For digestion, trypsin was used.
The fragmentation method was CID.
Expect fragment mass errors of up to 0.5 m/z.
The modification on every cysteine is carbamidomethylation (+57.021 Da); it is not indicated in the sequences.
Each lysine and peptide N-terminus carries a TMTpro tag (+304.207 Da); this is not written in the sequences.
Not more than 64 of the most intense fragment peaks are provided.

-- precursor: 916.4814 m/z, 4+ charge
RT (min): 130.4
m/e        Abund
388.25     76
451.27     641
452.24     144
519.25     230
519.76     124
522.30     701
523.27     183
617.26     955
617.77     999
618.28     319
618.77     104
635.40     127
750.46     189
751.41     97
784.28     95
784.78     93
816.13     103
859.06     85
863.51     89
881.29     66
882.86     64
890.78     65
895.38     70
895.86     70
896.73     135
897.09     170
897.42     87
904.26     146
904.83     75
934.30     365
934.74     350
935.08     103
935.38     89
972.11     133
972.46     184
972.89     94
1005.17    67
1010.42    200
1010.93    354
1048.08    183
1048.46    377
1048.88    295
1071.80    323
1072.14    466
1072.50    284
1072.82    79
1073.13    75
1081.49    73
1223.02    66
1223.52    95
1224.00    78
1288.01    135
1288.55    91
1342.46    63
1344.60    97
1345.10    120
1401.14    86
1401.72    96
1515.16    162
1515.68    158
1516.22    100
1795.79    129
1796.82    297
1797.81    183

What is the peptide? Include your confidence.
M[Oxidation]ADHYVPVPGGPNNNNYANVELILDIAK
How sure: confident, 99%
Not ruled out: nothing close

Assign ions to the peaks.
388.25 b4++ | 451.27 y1+ | 519.25 b6++ | 522.30 y2+ | 617.77 b8++ | 635.40 y3+ | 750.46 y4+ | 751.41 y4+ isotope | 863.51 y5+ | 890.78 y13++ | 1072.14 b17-H2O++ | 1081.49 b17++ | 1223.52 b20++ | 1288.01 b21++ | 1344.60 b22++ | 1401.14 b23++ | 1515.16 b25++

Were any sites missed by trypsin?
Count: 0.